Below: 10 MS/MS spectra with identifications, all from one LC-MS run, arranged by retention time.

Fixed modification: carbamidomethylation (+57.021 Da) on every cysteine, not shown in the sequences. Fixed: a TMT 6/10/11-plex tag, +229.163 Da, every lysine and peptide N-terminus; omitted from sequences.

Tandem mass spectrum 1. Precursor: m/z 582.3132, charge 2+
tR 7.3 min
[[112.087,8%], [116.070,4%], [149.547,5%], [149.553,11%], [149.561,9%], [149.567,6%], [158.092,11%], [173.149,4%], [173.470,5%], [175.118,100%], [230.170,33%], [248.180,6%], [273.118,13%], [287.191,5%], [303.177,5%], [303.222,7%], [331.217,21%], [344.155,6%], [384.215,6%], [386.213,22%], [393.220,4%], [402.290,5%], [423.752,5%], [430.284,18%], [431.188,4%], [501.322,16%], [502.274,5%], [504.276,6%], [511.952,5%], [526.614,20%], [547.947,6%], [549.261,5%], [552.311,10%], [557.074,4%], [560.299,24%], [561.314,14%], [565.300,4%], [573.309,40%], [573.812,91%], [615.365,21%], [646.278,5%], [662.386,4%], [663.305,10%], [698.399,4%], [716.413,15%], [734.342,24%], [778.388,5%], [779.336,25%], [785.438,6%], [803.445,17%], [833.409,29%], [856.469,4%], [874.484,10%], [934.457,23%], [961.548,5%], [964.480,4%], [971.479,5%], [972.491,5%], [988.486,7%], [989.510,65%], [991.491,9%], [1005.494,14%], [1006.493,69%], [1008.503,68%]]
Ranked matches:
- TVANTSADR	99%
Ion assignments: R-NH3 immonium = 112.087, y1-NH3 = 158.092, y1 = 175.118, whole tag = 230.170, y2-NH3 = 273.118, a1 = 303.222, b1 = 331.217, y3-NH3 = 344.155, a2 = 402.290, b2 = 430.284, y4-NH3 = 431.188, b3 = 501.322, y5 = 549.261, p-H2O++ = 573.309, b4 = 615.365, y6-NH3 = 646.278, y6 = 663.305, b5-H2O = 698.399, b5 = 716.413, y7 = 734.342, b6-H2O = 785.438, b6 = 803.445, y8 = 833.409, b7-H2O = 856.469, b7 = 874.484, b8 = 989.510

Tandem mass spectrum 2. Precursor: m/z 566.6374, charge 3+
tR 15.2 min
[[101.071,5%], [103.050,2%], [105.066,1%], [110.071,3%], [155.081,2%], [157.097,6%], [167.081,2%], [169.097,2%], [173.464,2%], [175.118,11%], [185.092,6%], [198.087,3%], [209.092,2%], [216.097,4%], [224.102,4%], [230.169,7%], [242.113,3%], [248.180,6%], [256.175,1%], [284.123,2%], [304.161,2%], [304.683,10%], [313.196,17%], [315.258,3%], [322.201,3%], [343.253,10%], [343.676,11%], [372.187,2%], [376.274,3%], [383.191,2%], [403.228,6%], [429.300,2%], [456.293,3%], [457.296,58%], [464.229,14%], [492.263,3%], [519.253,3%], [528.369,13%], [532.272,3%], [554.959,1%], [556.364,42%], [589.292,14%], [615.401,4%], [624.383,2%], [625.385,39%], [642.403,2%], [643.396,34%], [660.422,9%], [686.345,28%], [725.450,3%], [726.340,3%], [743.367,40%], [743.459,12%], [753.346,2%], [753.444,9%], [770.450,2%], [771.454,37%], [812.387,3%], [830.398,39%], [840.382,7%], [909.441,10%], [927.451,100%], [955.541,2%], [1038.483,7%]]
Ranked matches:
- INVSQPSGPGEVER	99%
Ion assignments: Q immonium = 101.071, internal-GP = 155.081, internal-PS-CO = 157.097, internal-PS-H2O = 167.081, y1 = 175.118, internal-PS = 185.092, internal-SQ-H2O = 198.087, internal-SQ = 216.097, internal-PSG-H2O = 224.102, whole tag = 230.169, internal-PSG = 242.113, internal-PGE = 284.123, y2 = 304.161, a1 = 315.258, b1 = 343.253, y6++ = 343.676, y7++ = 372.187, internal-PGEV = 383.191, y3 = 403.228, a2 = 429.300, b2 = 457.296, y9++ = 464.229, y10-H2O++ = 519.253, a3 = 528.369, y4 = 532.272, b3 = 556.364, y5 = 589.292, a4 = 615.401, b4-H2O = 625.385, b4 = 643.396, y6 = 686.345, y7-NH3 = 726.340, y7 = 743.367, a5 = 743.459, b5-H2O = 753.444, b5 = 771.454, y8-H2O = 812.387, y8 = 830.398, y9-H2O = 909.441, y9 = 927.451, b7 = 955.541, y10-NH3 = 1038.483

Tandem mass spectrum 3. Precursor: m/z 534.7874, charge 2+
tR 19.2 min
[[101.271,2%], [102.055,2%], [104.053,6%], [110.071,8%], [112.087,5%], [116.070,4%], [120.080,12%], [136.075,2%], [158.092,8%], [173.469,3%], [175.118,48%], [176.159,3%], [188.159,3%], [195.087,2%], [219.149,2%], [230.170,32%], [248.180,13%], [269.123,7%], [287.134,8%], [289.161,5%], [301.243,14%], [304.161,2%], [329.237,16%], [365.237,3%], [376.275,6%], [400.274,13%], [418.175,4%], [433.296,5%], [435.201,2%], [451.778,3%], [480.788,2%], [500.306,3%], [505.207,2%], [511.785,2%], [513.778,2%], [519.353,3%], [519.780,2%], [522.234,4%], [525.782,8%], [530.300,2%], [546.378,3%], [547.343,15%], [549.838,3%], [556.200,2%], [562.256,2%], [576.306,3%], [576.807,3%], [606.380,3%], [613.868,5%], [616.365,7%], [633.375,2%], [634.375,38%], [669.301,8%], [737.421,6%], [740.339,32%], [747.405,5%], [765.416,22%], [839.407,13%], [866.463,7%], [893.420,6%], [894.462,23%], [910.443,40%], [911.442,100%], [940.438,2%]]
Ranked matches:
- VAFSMER	99%
Ion assignments: E immonium = 102.055, M immonium = 104.053, R-NH3 immonium = 112.087, F immonium = 120.080, y1-NH3 = 158.092, y1 = 175.118, whole tag = 230.170, y2-NH3 = 287.134, a1 = 301.243, y2 = 304.161, b1 = 329.237, b2 = 400.274, y3-NH3 = 418.175, y3 = 435.201, y4-NH3 = 505.207, a3 = 519.353, y4 = 522.234, p-H2O++ = 525.782, b3 = 547.343, a4 = 606.380, b4-H2O = 616.365, b4 = 634.375, y5 = 669.301, a5 = 737.421, y6 = 740.339, b5-H2O = 747.405, b5 = 765.416, a6 = 866.463, b6 = 894.462

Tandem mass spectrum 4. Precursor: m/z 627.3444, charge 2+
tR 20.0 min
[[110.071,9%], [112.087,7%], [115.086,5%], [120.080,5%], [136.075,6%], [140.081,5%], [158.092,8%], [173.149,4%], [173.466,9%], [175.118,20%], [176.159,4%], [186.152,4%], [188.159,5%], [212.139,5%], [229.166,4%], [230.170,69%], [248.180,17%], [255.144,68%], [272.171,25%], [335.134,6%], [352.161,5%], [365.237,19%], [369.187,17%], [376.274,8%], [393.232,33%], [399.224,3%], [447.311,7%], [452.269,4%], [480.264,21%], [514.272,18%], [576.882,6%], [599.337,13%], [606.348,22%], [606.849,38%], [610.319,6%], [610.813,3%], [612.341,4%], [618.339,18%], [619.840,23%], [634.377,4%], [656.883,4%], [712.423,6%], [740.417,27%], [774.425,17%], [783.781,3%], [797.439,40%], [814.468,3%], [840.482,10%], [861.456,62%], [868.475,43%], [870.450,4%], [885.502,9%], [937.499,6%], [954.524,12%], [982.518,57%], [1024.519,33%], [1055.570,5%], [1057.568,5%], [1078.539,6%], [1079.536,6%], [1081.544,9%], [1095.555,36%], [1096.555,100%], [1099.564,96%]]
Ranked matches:
- YSFIGANPR	99%
Ion assignments: R-NH3 immonium = 112.087, F immonium = 120.080, Y immonium = 136.075, y1-NH3 = 158.092, y1 = 175.118, whole tag = 230.170, y2-NH3 = 255.144, y2 = 272.171, a1 = 365.237, y3-NH3 = 369.187, b1 = 393.232, a2 = 452.269, b2 = 480.264, y5 = 514.272, a3 = 599.337, p-H2O++ = 618.339, a4 = 712.423, b4 = 740.417, y7 = 774.425, b5 = 797.439, a6 = 840.482, y8 = 861.456, b6 = 868.475, a7 = 954.524, b7 = 982.518

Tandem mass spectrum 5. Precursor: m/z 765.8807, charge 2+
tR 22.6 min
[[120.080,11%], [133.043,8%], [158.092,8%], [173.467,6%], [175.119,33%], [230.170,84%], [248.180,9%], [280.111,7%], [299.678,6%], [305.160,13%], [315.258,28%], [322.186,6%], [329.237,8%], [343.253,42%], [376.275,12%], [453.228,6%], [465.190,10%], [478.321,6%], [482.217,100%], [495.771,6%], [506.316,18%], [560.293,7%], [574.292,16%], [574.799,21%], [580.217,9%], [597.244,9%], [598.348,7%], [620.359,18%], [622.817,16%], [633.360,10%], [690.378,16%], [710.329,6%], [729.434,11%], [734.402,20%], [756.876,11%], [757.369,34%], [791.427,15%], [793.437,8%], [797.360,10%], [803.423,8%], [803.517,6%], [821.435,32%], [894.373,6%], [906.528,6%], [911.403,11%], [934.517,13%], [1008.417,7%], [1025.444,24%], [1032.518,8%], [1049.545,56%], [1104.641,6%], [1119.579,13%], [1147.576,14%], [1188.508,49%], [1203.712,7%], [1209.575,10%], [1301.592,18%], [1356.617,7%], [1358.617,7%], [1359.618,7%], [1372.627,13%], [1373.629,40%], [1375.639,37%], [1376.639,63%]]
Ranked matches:
- LYNNSIDCFR	99%
Ion assignments: F immonium = 120.080, C(cam) immonium = 133.043, y1-NH3 = 158.092, y1 = 175.119, whole tag = 230.170, y2-NH3 = 305.160, a1 = 315.258, y2 = 322.186, b1 = 343.253, y3-NH3 = 465.190, a2 = 478.321, y3 = 482.217, b2 = 506.316, y4-NH3 = 580.217, y4 = 597.244, b3 = 620.359, y5 = 710.329, b4 = 734.402, p-H2O++ = 756.876, p-NH3++ = 757.369, a5 = 793.437, y6 = 797.360, b5-H2O = 803.423, b5 = 821.435, y7-NH3 = 894.373, a6 = 906.528, y7 = 911.403, b6 = 934.517, y8-NH3 = 1008.417, y8 = 1025.444, b7-NH3 = 1032.518, b7 = 1049.545, y9 = 1188.508, b8 = 1209.575
Likely interfering peptide: VVSVDIVQSK, charge 2, m/z 766.47; its peaks: y1 = 376.275, b5 = 729.434, y5 = 803.517, y8 = 1104.641, y9 = 1203.712

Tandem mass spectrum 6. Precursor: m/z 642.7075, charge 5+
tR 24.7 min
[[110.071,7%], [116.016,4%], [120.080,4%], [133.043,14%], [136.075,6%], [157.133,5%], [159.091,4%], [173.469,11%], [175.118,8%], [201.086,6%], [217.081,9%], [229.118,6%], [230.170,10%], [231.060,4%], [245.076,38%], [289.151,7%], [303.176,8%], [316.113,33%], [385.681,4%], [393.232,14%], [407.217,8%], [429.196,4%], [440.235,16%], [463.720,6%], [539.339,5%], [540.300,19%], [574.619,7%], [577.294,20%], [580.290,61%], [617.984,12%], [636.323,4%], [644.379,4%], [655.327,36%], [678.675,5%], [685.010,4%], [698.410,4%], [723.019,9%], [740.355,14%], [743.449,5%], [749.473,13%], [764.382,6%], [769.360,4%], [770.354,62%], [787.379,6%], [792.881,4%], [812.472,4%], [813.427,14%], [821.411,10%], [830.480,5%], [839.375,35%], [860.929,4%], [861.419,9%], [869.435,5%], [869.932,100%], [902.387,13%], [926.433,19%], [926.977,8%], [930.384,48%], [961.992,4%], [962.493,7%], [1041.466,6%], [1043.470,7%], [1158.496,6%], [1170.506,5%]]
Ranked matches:
- YFDDCLDEALPNKEDWYHHQR	99%
Ion assignments: H immonium = 110.071, F immonium = 120.080, C(cam) immonium = 133.043, Y immonium = 136.075, W immonium = 159.091, y1 = 175.118, internal-EA = 201.086, internal-DE-CO = 217.081, internal-LD = 229.118, whole tag = 230.170, internal-DD = 231.060, internal-DE = 245.076, y4++ = 289.151, y2 = 303.176, internal-DEA = 316.113, b1 = 393.232, internal-LDEA = 429.196, y3 = 440.235, y6++ = 463.720, b2 = 540.300, y4 = 577.294, y11+++ = 580.290, y12+++ = 617.984, b3 = 655.327, y15+++ = 723.019, y5 = 740.355, y9++ = 764.382, b4 = 770.354, internal-PNKED = 813.427, y10++ = 821.411, y11-H2O++ = 860.929, y11-NH3++ = 861.419, y11++ = 869.932, a5 = 902.387, y6 = 926.433, b5 = 930.384, y13++ = 961.992, y13++ isotope = 962.493, y7 = 1041.466, b6 = 1043.470, b7 = 1158.496, y8 = 1170.506
Likely interfering peptide: DVTVVSYGQPLYK, charge 3, m/z 643.03; its peaks: y2 = 539.339, b4 = 644.379, b5 = 743.449, y4 = 749.473, b6 = 830.480

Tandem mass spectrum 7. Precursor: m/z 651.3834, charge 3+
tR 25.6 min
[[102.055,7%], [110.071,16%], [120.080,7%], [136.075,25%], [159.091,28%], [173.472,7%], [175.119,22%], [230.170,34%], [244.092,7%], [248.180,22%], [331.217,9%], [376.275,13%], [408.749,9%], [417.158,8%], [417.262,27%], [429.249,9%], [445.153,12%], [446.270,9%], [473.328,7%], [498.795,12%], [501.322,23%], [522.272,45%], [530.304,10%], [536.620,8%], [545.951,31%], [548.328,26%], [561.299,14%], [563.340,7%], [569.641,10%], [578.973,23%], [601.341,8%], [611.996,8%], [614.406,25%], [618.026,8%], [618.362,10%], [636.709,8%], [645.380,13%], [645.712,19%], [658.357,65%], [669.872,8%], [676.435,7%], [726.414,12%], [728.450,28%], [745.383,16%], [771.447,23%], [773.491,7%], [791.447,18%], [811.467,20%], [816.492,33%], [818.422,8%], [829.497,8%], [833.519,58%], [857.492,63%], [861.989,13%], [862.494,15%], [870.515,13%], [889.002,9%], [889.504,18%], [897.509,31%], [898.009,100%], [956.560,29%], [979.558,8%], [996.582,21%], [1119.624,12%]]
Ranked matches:
- TGLLNEVYPGFKR	99%
Ion assignments: E immonium = 102.055, F immonium = 120.080, Y immonium = 136.075, y1 = 175.119, whole tag = 230.170, internal-NE = 244.092, b1 = 331.217, y5-NH3++ = 408.749, y5++ = 417.262, a3 = 473.328, y6++ = 498.795, b3 = 501.322, y7++ = 548.328, b4 = 614.406, p-H2O+++ = 645.380, p-NH3+++ = 645.712, y9++ = 669.872, y10++ = 726.414, b5 = 728.450, y12++ = 811.467, y5-NH3 = 816.492, a6 = 829.497, y5 = 833.519, b6 = 857.492, b7 = 956.560, y6-NH3 = 979.558, y6 = 996.582, b8 = 1119.624

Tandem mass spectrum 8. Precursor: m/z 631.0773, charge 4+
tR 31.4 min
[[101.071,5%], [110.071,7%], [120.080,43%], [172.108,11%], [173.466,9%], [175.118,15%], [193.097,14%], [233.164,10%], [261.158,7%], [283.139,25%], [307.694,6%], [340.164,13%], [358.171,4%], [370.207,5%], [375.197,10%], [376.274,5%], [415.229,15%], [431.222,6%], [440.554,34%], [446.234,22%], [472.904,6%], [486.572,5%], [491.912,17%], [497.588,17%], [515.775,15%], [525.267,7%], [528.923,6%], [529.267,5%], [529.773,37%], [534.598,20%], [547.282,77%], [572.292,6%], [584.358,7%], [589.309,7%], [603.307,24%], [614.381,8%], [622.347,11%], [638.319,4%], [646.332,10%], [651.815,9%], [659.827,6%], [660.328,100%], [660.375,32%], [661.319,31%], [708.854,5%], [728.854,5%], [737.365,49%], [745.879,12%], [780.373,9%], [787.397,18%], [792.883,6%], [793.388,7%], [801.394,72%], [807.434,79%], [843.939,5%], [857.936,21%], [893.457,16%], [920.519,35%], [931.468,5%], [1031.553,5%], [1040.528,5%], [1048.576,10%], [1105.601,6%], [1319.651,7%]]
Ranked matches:
- RLDFCHFNPGQLFLTAAER	99%
Ion assignments: Q immonium = 101.071, H immonium = 110.071, F immonium = 120.080, y1 = 175.118, internal-LF-CO = 233.164, internal-LF = 261.158, internal-PGQ = 283.139, b3++ = 307.694, y3-NH3 = 358.171, y3 = 375.197, b8+++ = 440.554, y4 = 446.234, b9+++ = 472.904, b10+++ = 491.912, y5-H2O = 529.267, b6++ = 529.773, b11+++ = 534.598, y5 = 547.282, b12+++ = 572.292, b7++ = 603.307, b3 = 614.381, b8-NH3++ = 651.815, b8++ = 660.328, b9++ = 708.854, b10-NH3++ = 728.854, b10++ = 737.365, b11-NH3++ = 792.883, b11-NH3++ isotope = 793.388, b11++ = 801.394, y7 = 807.434, b12++ = 857.936, y8 = 920.519, b13++ = 931.468, y9-NH3 = 1031.553, b6-H2O = 1040.528, y9 = 1048.576, y10 = 1105.601, b8 = 1319.651

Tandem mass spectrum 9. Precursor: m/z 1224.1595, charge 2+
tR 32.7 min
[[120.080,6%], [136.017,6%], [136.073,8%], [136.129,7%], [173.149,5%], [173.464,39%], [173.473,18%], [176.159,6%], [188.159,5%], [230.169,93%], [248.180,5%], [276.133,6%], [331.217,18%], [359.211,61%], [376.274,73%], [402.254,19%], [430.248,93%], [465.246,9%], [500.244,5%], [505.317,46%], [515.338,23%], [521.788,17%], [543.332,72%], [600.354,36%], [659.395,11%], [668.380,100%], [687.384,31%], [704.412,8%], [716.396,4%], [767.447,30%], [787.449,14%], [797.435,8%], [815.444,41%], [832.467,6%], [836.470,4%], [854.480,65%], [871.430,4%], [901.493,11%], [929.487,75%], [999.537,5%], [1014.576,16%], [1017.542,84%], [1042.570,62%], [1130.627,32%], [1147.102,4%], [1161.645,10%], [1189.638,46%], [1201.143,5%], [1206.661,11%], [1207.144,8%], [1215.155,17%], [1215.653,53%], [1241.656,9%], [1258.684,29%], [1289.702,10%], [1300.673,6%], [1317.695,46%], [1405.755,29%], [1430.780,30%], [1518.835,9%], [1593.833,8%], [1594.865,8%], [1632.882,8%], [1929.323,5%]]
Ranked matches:
- EAIGSQNLFQIYSVYEK	99%
Ion assignments: F immonium = 120.080, Y immonium = 136.073, whole tag = 230.169, internal-FQ = 276.133, a1 = 331.217, b1 = 359.211, y1 = 376.274, a2 = 402.254, b2 = 430.248, y2 = 505.317, a3 = 515.338, b3 = 543.332, b4 = 600.354, a5 = 659.395, y3 = 668.380, b5 = 687.384, y4 = 767.447, a6 = 787.449, b6-H2O = 797.435, b6 = 815.444, y5-H2O = 836.470, y5 = 854.480, a7 = 901.493, b7 = 929.487, y6-H2O = 999.537, a8 = 1014.576, y6 = 1017.542, b8 = 1042.570, y7 = 1130.627, a9 = 1161.645, b9 = 1189.638, p-H2O++ = 1215.155, p-NH3++ = 1215.653, y8-NH3 = 1241.656, y8 = 1258.684, a10 = 1289.702, b10-NH3 = 1300.673, b10 = 1317.695, y9 = 1405.755, b11 = 1430.780, y10 = 1518.835, b12 = 1593.833, y11 = 1632.882

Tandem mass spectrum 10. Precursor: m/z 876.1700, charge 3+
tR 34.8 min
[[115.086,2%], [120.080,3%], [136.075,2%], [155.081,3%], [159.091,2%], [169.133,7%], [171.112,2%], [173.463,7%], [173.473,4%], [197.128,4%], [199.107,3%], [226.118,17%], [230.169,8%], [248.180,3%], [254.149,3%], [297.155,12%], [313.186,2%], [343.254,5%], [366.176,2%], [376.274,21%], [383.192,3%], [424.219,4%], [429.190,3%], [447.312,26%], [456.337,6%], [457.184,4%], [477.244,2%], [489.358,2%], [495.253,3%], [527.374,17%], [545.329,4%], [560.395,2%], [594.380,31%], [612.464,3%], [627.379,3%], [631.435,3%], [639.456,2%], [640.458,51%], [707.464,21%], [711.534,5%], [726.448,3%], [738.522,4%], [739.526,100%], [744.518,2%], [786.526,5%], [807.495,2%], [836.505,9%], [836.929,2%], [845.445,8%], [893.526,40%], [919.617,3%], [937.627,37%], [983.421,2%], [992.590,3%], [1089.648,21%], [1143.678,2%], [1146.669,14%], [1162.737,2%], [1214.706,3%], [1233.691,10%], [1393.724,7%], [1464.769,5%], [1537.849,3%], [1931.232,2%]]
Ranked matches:
- LLALVPTPQACSGPVGELFAK	99%
Ion assignments: F immonium = 120.080, internal-GP = 155.081, internal-VP-CO = 169.133, internal-PT-CO = 171.112, internal-VP = 197.128, internal-PT = 199.107, internal-PQ = 226.118, whole tag = 230.169, internal-GPV = 254.149, internal-PQA = 297.155, b1 = 343.254, y1 = 376.274, internal-PVGE = 383.192, internal-PTPQ = 424.219, y2 = 447.312, b2 = 456.337, internal-PQAC = 457.184, internal-PTPQA = 495.253, b3 = 527.374, y8++ = 545.329, y3 = 594.380, a4 = 612.464, b4 = 640.458, y4 = 707.464, a5 = 711.534, b5 = 739.526, y5 = 836.505, y14-NH3++ = 836.929, y14++ = 845.445, y6 = 893.526, b7-H2O = 919.617, b7 = 937.627, y7 = 992.590, y8 = 1089.648, y9 = 1146.669, b9 = 1162.737, y10 = 1233.691, y11 = 1393.724, y12 = 1464.769, b13 = 1537.849

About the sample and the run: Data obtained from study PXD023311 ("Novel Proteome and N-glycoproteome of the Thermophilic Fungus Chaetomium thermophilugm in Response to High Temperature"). Origin (species): Thermochaetoides thermophila. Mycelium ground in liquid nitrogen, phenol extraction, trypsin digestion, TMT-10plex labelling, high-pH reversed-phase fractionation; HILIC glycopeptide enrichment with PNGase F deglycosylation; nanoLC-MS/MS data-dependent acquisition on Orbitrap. For digestion, trypsin was used. Spectra from Q Exactive Plus, fragmentation method HCD.